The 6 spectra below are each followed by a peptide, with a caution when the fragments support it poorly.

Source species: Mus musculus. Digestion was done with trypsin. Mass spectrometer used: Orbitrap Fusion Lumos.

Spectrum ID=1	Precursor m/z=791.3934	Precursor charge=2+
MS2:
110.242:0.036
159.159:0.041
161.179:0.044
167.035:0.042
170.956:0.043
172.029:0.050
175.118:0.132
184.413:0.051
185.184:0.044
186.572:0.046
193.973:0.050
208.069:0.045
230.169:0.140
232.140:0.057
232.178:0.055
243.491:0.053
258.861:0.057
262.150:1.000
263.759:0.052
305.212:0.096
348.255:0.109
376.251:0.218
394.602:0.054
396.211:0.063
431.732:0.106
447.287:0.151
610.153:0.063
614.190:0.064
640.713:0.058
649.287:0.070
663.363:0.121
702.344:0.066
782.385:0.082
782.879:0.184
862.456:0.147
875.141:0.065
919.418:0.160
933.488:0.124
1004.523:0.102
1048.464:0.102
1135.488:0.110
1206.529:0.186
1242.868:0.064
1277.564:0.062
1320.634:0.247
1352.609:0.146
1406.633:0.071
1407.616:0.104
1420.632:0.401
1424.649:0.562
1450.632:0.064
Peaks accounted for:
175.118 y1+
262.150 y2+
305.212 whole tag
348.255 a1+
376.251 b1+
447.287 b2+
649.287 y6+
663.363 b4+
782.385 parent-H2O++
782.879 parent-NH3++
862.456 b6+
919.418 y9+
933.488 b7+
1004.523 b8+
1048.464 y10+
1135.488 y11+
1206.529 y12+
1320.634 b11+
Match: (+304.21)-AASEQAAANSN(+0.98)SR (very high, 99%)

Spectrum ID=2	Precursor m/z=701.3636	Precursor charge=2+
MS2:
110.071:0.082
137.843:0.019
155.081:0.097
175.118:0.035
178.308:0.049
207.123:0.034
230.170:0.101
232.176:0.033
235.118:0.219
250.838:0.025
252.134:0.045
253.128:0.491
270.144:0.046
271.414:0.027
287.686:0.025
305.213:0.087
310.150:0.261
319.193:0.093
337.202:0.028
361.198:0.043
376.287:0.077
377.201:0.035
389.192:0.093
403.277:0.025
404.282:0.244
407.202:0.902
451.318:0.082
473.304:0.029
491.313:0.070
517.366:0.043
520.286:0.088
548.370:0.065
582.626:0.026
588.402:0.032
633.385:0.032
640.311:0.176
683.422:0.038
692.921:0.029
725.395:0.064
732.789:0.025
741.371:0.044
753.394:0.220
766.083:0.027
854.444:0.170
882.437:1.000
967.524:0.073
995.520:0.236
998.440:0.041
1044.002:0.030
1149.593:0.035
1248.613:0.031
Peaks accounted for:
110.071 imm. H
155.081 internal-PG
235.118 y2-H2O+
252.134 internal-PGP
253.128 y2+
305.213 whole tag
310.150 y3+
376.287 a1+
389.192 y4-H2O+
404.282 b1+
407.202 y4+
473.304 b2-H2O+
491.313 b2+
520.286 y5+
640.311 b3+
725.395 a4+
753.394 b4+
854.444 a5+
882.437 b5+
967.524 a6+
995.520 b6+
998.440 y9+
1149.593 b8+
Match: [+304.2071]-VSC[+45.9877]LEIPGPH (high, 90%)

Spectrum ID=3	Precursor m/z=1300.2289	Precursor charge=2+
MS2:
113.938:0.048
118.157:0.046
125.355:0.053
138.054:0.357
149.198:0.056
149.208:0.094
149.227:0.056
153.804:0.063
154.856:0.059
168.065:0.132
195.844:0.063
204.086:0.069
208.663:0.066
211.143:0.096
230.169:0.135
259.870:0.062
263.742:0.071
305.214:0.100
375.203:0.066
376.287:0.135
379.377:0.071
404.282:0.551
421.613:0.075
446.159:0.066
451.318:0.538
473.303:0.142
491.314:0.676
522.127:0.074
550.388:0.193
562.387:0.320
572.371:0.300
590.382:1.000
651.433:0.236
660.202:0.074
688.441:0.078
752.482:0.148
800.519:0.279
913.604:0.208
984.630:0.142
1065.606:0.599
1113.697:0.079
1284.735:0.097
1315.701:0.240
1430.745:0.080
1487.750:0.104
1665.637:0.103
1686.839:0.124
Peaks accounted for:
211.143 internal-PL
305.214 whole tag
376.287 a1+
404.282 b1+
451.318 y1+
473.303 b2-H2O+
491.314 b2+
550.388 y2+
562.387 a3+
572.371 b3-H2O+
590.382 b3+
651.433 y3+
752.482 y4+
800.519 b5+
913.604 b6+
984.630 b7+
1065.606 y7+
1284.735 b10+
1315.701 y9+
1430.745 y10+
1487.750 y11+
1686.839 y13+
Match: (+304.21)-VSVPLIAQGN(+0.98)SYPSETTVK(+304.21) (very high, 98%)

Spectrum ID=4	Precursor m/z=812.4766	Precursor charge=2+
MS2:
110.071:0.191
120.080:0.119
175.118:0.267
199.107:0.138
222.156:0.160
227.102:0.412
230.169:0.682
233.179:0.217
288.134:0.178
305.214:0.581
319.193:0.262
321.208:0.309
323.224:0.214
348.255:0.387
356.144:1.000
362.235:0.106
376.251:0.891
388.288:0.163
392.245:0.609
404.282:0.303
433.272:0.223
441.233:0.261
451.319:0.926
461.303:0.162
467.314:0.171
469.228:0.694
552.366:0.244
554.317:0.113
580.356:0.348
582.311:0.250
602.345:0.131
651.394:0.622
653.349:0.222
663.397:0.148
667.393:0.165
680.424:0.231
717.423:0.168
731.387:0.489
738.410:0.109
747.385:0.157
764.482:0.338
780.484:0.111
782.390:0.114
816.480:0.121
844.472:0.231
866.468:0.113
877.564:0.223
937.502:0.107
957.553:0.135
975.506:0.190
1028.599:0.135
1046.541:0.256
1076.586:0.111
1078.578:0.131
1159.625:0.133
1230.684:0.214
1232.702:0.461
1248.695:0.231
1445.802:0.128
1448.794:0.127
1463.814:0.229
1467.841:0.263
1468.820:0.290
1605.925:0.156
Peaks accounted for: nothing assigned
Match: not identified

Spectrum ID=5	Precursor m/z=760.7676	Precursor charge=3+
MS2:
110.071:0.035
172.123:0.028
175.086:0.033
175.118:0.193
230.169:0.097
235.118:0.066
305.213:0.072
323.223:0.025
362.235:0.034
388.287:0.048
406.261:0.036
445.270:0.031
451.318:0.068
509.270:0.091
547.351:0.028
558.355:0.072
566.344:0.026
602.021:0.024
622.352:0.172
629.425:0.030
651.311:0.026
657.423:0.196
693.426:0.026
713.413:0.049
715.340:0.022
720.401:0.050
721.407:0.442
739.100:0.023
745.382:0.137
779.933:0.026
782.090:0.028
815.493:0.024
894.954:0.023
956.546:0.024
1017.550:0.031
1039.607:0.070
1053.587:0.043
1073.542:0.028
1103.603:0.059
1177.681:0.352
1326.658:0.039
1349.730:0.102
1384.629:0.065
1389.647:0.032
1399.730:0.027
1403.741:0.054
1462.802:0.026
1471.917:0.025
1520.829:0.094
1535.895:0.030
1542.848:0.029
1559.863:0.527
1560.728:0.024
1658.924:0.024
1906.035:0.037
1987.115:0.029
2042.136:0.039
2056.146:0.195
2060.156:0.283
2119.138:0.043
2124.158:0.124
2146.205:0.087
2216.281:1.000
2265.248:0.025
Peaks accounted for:
175.118 y1+
305.213 whole tag
362.235 b1+
445.270 b2-CH4SO+
509.270 b2+
558.355 b3-CH4SO+
622.352 b3+
657.423 b4-CH4SO+
745.382 y7+
815.493 internal-PIGDK(+304.21)
1039.607 b8-CH4SO+
1053.587 b15++
1103.603 b8+
1177.681 y8+
1349.730 y10+
1462.802 y11+
1535.895 b9+
1542.848 y12-NH3+
1559.863 y12+
1658.924 y13+
Match: (+304.21)-GM(+15.99)LVPIGDK(+304.21)PSSIADR (very high, 99%)

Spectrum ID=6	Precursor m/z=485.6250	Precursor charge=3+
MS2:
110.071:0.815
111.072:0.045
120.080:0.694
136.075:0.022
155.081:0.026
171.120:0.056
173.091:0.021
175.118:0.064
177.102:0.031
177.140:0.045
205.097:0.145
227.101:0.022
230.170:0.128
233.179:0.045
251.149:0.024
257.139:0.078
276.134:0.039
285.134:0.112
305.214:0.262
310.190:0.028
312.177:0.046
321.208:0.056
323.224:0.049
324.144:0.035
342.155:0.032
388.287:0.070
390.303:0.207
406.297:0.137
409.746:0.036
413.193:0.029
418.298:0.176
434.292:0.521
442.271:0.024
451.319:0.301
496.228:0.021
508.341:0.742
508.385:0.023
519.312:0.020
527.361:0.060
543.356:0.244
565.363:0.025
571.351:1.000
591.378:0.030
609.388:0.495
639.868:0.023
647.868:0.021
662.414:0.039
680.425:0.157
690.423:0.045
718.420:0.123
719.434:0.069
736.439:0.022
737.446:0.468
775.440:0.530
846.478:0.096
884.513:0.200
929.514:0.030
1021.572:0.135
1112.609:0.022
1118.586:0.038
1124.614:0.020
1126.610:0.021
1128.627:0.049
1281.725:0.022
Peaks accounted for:
110.071 imm. H
120.080 imm. F
155.081 internal-AT-H2O
173.091 internal-AT
177.102 internal-FG-CO
205.097 internal-FG
276.134 internal-FGA
305.214 whole tag
390.303 a1+
418.298 b1+
434.292 y1-NH3+
451.319 y1+
508.341 y2+
543.356 a2+
571.351 b2+
591.378 y3-H2O+
609.388 y3+
662.414 y4-H2O+
680.425 y4+
690.423 a3+
718.420 b3+
719.434 y5-H2O+
737.446 y5+
775.440 b4+
846.478 b5+
884.513 y6+
929.514 b6-H2O+
Match: (+304.21)-IH(+15.99)FGATGK(+304.21) (low, 50%)